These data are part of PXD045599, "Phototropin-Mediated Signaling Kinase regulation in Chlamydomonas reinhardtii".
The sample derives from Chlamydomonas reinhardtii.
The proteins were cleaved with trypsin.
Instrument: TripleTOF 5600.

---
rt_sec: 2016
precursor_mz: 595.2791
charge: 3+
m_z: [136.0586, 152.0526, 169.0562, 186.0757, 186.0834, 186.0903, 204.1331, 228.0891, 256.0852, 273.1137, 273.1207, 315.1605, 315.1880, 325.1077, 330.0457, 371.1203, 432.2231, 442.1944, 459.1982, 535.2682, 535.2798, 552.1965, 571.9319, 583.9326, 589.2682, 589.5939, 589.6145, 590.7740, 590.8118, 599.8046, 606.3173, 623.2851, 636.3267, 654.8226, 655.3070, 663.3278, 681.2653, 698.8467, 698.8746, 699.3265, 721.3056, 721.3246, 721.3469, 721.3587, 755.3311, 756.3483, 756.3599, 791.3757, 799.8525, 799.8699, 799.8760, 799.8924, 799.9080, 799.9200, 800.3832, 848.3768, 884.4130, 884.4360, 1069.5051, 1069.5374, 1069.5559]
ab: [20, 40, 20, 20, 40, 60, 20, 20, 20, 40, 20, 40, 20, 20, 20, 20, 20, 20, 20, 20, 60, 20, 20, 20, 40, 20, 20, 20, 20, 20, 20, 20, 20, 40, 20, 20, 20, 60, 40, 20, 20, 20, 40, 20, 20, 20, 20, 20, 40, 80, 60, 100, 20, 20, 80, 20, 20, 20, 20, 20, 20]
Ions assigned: {"204.1331": "y2 +GK", "535.2682": "y5 +TTE", "606.3173": "y6 +A", "721.3469": "y7 +D", "884.4130": "y8 +Y", "1069.5051": "y10 +GK", "663.3278": "y12(2+) +QQ", "698.8467": "y13(2+) +A", "756.3483": "y14(2+) +D", "799.8699": "y15(2+) +S", "186.0903": "b2 +AN", "273.1207": "b3 +S", "315.1605": "y3-H2O", "590.7740": "y11-NH3(2+)", "654.8226": "y12-NH3(2+)", "791.3757": "y15-NH3(2+)", "848.3768": "y16-NH3(2+)", "371.1203": "b4-NH3", "442.1944": "b9-NH3(2+)", "589.2682": "precursor-H2O(3+)", "589.5939": "precursor-NH3(3+)"}
Likeliest peptide: ANSDAQQGKYDATTEGK (very strong, 99%)
Modifications: none; Matched intensity: 36%; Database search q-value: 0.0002; Species: Chlamydomonas reinhardtii; Observed mass: 1782.815 Da